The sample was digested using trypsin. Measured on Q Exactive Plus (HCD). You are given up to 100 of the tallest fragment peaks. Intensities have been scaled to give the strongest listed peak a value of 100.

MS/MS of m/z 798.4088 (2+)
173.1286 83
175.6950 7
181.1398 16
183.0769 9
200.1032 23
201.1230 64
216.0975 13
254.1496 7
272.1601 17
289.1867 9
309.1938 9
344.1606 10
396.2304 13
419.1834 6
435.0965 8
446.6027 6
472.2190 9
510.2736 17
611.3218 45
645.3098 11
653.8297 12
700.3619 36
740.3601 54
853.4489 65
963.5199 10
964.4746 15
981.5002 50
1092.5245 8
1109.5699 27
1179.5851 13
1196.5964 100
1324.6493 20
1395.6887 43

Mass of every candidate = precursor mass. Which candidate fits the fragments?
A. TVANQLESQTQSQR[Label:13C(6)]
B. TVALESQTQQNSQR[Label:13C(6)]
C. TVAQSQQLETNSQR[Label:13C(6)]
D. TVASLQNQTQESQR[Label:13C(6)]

TVAQSQQLETNSQR[Label:13C(6)], labeled C. Tally of matched b and y ions: 7 for A, 8 for B, 14 for C and 7 for D.

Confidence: confident, 99%
Annotation: a2+ 173.1286; y1+ 181.1398; internal AQ 200.1032; b2+ 201.1230; internal QS 216.0975; b3-H2O+ 254.1496; b3+ 272.1601; y2+ 309.1938; y3+ 396.2304; y4+ 510.2736; y5+ 611.3218; y11-H2O++ 653.8297; y6+ 740.3601; y7+ 853.4489; y8-NH3+ 964.4746; y8+ 981.5002; y9-NH3+ 1092.5245; y9+ 1109.5699; y10-NH3+ 1179.5851; y10+ 1196.5964; y11+ 1324.6493; y12+ 1395.6887